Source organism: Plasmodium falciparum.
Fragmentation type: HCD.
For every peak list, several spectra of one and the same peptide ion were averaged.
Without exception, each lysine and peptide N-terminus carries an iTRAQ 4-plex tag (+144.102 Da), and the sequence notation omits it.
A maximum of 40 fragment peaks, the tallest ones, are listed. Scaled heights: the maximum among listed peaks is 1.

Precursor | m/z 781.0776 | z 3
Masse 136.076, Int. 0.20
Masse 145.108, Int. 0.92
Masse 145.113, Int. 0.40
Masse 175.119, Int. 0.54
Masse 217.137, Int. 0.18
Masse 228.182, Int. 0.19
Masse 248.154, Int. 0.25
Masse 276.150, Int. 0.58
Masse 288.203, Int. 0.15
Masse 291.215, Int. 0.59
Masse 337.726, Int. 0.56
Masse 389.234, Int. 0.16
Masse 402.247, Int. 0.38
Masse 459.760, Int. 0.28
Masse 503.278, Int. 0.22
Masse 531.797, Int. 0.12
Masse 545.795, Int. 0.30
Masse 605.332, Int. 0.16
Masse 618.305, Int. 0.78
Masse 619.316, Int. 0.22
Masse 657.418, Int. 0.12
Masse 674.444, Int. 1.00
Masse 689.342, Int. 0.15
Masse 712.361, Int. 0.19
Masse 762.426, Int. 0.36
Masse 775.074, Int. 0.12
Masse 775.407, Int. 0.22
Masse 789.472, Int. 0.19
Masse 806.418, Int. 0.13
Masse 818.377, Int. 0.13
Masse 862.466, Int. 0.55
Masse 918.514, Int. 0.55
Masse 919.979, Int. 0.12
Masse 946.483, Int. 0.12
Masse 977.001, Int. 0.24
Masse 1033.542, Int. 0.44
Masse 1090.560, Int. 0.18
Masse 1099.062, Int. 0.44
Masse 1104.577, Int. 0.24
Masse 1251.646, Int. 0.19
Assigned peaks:
* 674.44 = y4+
* 145.11 = cleaved tag
* 618.31 = b4+
* 276.15 = b1+
* 337.73 = y4++
* 918.51 = y6+
* 862.47 = y12++
* 175.12 = y1+
* 1033.54 = y7+
* 402.25 = y3+
* 762.43 = y10++
* 545.80 = b7++
* 459.76 = y6++
* 248.15 = a1+
* 1104.58 = y8+
* 977.00 = y14++
* 775.41 = precursor-NH3+++
* 619.32 = b4+ M+1
* 503.28 = b3+
* 789.47 = y5+
* 1251.65 = y9+
* 712.36 = b10++
* 389.23 = b2+
* 689.34 = b5+
* 288.20 = y2+
* 818.38 = b6+
* 919.98 = y13++
* 775.07 = precursor-H2O+++
* 657.42 = y4-NH3+
Peptide call: MINDAEKFADEDKNLR
Estimated probability: 99%
Competing matches: none in contention
Monoisotopic mass: 2340.2109 Da; Intensity explained: 79%; Bond coverage: 15 of 15